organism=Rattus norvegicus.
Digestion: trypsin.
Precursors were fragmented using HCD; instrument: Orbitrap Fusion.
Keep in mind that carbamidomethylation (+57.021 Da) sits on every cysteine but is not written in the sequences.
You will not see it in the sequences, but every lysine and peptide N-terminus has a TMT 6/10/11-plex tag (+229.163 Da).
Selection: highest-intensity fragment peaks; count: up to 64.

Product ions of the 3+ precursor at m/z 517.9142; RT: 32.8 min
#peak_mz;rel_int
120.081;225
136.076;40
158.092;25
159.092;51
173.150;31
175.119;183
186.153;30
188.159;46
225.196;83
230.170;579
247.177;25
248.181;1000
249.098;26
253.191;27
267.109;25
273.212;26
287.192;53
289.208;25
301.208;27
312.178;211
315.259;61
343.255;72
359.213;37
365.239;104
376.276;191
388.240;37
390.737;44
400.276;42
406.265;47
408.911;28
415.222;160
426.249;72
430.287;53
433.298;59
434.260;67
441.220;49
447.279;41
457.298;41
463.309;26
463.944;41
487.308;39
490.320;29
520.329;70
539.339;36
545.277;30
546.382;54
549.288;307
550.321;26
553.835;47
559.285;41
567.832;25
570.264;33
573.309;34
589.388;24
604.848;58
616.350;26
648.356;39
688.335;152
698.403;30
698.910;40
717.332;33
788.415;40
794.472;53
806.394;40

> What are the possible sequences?
EVDDFFEHER
Posterior probability: 0.98

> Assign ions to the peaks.
  175.119 y_1
  441.220 y_3
  570.264 y_4
  717.332 y_5
  359.213 b_1
  573.309 b_3
  688.335 b_4
  158.092 y_1-NH3
  430.287 a_2
  120.081 immonium F
  230.170 whole tag

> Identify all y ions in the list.
y1, y3, y4 and y5.

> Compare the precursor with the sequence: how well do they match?
Taking 517.9141 as the calculated m/z, the error equals +0.2 ppm.